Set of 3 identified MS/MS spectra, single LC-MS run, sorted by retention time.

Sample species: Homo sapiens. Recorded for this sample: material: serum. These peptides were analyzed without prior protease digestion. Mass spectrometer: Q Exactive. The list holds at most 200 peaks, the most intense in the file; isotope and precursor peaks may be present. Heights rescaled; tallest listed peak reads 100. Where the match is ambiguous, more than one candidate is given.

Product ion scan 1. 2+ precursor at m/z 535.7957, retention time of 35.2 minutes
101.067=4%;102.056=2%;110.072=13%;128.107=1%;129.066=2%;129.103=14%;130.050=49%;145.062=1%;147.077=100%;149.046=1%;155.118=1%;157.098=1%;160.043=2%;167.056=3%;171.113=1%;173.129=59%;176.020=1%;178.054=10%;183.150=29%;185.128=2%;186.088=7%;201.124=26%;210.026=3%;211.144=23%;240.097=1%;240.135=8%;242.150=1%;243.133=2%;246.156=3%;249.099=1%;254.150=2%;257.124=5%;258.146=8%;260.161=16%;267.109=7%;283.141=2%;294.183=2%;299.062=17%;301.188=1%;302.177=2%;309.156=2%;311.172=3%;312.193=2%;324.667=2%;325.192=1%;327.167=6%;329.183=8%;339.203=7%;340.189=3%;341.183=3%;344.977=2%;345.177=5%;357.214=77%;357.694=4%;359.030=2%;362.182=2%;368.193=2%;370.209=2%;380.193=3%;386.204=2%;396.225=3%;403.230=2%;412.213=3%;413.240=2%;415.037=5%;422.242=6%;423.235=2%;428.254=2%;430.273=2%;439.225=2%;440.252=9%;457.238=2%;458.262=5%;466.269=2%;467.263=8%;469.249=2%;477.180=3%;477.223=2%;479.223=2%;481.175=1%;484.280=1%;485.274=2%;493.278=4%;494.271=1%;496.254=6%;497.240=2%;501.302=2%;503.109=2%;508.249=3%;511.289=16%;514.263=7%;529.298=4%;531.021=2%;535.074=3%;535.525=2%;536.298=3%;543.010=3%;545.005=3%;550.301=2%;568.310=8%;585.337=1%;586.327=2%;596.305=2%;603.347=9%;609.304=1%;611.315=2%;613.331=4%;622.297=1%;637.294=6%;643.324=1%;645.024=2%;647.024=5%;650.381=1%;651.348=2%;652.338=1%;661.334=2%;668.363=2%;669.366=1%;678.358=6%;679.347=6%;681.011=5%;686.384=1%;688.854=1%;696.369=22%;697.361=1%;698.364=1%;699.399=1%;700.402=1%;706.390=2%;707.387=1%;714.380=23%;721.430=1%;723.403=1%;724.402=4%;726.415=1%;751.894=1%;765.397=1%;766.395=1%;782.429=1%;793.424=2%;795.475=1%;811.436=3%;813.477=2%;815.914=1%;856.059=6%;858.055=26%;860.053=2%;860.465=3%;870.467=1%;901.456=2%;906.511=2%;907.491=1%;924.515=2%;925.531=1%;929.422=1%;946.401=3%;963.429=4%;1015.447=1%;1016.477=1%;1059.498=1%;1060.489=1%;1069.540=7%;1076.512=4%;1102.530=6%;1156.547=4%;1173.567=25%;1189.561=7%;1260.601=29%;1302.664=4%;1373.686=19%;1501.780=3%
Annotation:
147.08	y1 +Q
260.16	y2 +L
357.21	y3 +P
485.27	y4 +Q
613.33	y6 +AG
726.42	y7 +L
870.47	y9 +GS
201.12	b2 +TV
258.15	b3 +G
345.18	b4 +S
458.26	b5 +L
529.30	b6 +A
714.38	b8 +GQ
811.44	b9 +P
924.52	b10 +L
129.07	y1-H2O
130.05	y1-NH3
242.15	y2-H2O
243.13	y2-NH3
339.20	y3-H2O
340.19	y3-NH3
467.26	y4-H2O
596.31	y6-NH3
240.14	b3-H2O
327.17	b4-H2O
440.25	b5-H2O
511.29	b6-H2O
568.31	b7-H2O
696.37	b8-H2O
793.42	b9-H2O
906.51	b10-H2O
907.49	b10-NH3
173.13	a2
501.30	a6
686.38	a8
129.10	int. VG-CO
145.06	int. GS
157.10	int. VG
183.15	int. PL-CO
185.13	int. LA
186.09	int. GQ
211.14	int. PL
257.12	int. AGQ
283.14	int. GQP
329.18	int. GSLA
370.21	int. LAGQ
396.23	int. GQPL
Match: TVGSLAGQPLQ
Estimated confidence: almost certain, 99%
PTMs: none | Theoretical neutral mass: 1069.5768 Da | Mass error: +0.1 ppm | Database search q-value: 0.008 | Precursor neutral mass: 1069.577 Da | Order not fixed by the main ion series: T1-V2

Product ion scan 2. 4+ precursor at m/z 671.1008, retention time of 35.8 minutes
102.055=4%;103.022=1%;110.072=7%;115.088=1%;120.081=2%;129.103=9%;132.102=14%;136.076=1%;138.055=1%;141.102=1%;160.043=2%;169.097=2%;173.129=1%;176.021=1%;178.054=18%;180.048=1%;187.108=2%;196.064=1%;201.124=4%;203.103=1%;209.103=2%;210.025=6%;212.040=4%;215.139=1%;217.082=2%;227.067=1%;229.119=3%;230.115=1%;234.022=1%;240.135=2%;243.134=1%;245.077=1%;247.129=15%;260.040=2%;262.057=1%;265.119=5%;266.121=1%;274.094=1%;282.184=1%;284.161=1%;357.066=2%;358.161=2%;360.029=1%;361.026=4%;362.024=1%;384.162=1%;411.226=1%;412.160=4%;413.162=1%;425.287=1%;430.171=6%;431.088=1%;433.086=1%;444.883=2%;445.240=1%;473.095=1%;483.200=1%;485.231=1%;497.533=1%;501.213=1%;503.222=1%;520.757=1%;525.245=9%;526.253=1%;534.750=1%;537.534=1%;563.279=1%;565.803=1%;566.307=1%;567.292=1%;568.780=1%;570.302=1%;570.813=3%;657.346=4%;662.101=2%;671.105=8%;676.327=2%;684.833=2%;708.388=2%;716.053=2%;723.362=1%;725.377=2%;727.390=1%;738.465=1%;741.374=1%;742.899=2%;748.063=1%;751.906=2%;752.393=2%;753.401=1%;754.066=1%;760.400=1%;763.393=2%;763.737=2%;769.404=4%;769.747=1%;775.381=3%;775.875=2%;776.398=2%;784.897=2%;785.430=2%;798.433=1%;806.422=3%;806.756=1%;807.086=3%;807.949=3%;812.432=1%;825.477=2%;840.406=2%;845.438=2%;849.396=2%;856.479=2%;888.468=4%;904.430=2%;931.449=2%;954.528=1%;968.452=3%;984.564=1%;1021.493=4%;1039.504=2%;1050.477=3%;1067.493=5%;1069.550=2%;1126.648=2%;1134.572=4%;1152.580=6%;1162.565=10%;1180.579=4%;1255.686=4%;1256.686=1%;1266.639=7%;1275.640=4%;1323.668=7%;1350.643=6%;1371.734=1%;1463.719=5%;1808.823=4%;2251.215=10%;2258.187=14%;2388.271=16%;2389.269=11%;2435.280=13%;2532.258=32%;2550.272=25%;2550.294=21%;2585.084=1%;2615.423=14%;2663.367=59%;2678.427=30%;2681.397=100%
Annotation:
132.10	y1 +L
247.13	y2 +D
657.35	y6
785.43	y7 +K
856.48	y8 +A
984.56	y9 +K
807.95	y15^2
430.17	b3 +EYH
501.21	b4 +A
1067.49	b9
1180.58	b10 +L
684.83	b12^2 +ST
741.37	b13^2 +L
784.90	b14^2 +S
849.40	b15^2 +E
769.40	b21^3
2435.28	b22 +E
812.43	b22^3
2550.29	b23 +D
1275.64	b23^2
229.12	y2-H2O
358.16	y3-H2O
742.90	y14-NH3^2
412.16	b3-H2O
483.20	b4-H2O
1050.48	b9-NH3
525.25	b9-H2O^2
1162.57	b10-H2O
1350.64	b12-H2O
676.33	b12-NH3^2
1463.72	b13-H2O
840.41	b15-H2O^2
2532.26	b23-H2O
1266.64	b23-H2O^2
102.06	a1
265.12	a2
1039.50	a9
1152.58	a10
671.11	parent^4
2681.40	parent
282.18	int. PAL
411.23	int. PALE
425.29	int. KAKP
526.25	int. PALED
110.07	imm(H)
136.08	imm(Y)
266.12	a2 13C
413.16	b3-H2O 13C
Match: EYHAKATEHLSTLSEKAKPALEDL
Estimated confidence: almost certain, 99%
PTMs: none | Theoretical neutral mass: 2680.3708 Da | Mass error: +1.2 ppm | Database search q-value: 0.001 | Precursor neutral mass: 2680.374 Da | Order not fixed by the main ion series: E1-H3, K5-H9, S11-T12, P19-L21

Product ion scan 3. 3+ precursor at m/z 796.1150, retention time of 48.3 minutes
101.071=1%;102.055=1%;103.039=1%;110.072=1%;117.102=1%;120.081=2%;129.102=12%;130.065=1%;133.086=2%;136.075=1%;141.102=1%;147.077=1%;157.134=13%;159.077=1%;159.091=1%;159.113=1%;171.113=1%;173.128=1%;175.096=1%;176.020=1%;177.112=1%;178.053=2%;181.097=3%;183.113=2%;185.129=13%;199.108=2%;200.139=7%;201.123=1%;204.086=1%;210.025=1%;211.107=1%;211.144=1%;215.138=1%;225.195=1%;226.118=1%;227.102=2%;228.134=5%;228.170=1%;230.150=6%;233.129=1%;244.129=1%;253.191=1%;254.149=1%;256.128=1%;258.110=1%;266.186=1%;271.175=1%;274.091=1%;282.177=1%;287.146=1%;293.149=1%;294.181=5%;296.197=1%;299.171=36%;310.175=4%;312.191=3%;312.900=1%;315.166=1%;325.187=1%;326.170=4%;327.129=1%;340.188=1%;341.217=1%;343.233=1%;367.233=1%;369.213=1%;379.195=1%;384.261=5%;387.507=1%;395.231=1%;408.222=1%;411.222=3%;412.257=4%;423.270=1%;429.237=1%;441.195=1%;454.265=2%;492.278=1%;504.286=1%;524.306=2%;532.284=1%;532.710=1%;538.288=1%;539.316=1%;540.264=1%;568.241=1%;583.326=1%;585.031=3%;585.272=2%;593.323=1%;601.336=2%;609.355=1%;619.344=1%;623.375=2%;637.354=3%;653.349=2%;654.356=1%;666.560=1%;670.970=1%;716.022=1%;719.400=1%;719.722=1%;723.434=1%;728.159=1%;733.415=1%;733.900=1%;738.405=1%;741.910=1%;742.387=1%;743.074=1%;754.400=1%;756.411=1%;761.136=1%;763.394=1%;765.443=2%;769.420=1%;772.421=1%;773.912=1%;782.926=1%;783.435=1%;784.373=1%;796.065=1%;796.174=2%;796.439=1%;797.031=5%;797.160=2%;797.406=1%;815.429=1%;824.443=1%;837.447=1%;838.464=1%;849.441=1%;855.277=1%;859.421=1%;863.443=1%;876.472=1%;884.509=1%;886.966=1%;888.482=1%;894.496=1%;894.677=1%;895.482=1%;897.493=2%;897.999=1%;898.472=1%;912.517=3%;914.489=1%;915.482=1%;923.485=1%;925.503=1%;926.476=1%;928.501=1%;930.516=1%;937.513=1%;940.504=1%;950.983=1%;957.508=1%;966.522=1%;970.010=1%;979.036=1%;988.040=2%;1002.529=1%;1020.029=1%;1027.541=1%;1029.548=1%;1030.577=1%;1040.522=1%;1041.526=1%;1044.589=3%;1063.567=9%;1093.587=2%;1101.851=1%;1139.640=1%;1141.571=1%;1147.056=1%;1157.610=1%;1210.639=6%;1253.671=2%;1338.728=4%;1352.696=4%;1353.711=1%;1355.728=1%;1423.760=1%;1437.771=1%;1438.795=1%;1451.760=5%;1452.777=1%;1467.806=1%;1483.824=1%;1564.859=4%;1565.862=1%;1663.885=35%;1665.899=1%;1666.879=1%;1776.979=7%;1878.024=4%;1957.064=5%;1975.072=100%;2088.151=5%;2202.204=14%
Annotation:
310.18	y2 +KY
411.22	y3 +T
524.31	y4 +L
623.38	y5 +V
312.19	y5^2
738.41	y6 +D
966.52	y8 +EV
1063.57	y9 +P
532.28	y9^2
1210.64	y10 +F
1338.73	y11 +K
719.40	y12^2 +V
1663.89	y14 +PE
1776.98	y15 +L
1878.02	y16 +T
1975.07	y17 +P
988.04	y17^2
2088.15	y18 +L
1044.59	y18^2
2202.20	y19 +N
185.13	b2 +AL
299.17	b3 +N
412.26	b4 +L
723.43	b7 +PTL
293.15	y2-NH3
147.08	y2-NH3^2
930.52	y16-H2O^2
1957.06	y17-H2O
979.04	y17-H2O^2
395.23	b4-NH3
492.28	b5-NH3
593.32	b6-NH3
157.13	a2
271.18	a3
384.26	a4
171.11	int. PT-CO
181.10	int. PT-H2O
199.11	int. PT
200.14	int. LN-CO
211.14	int. LP
215.14	int. TL
227.10	int. PE
228.13	int. LN
228.17	int. VK
230.15	int. TK
325.19	int. NLP
326.17	int. PEV
340.19	int. LPE
341.22	int. LNL
343.23	int. LTK
429.24	int. DVLT
441.20	int. PEVD
454.27	int. PEVK
538.29	int. PTLPE
540.26	int. PEVDV
601.34	int. PEVKF
637.35	int. PTLPEV
653.35	int. PEVDVL
102.06	imm(E)
120.08	imm(F)
136.08	imm(Y)
654.36	int. PEVDVL 13C
Match: ALNLPTLPEVKFPEVDVLTKY
Estimated confidence: almost certain, 99%
PTMs: none | Theoretical neutral mass: 2385.3195 Da | Mass error: +1.5 ppm | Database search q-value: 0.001 | Precursor neutral mass: 2385.323 Da | Order not fixed by the main ion series: A1-L2, P8-E9, E14-V15, K20-Y21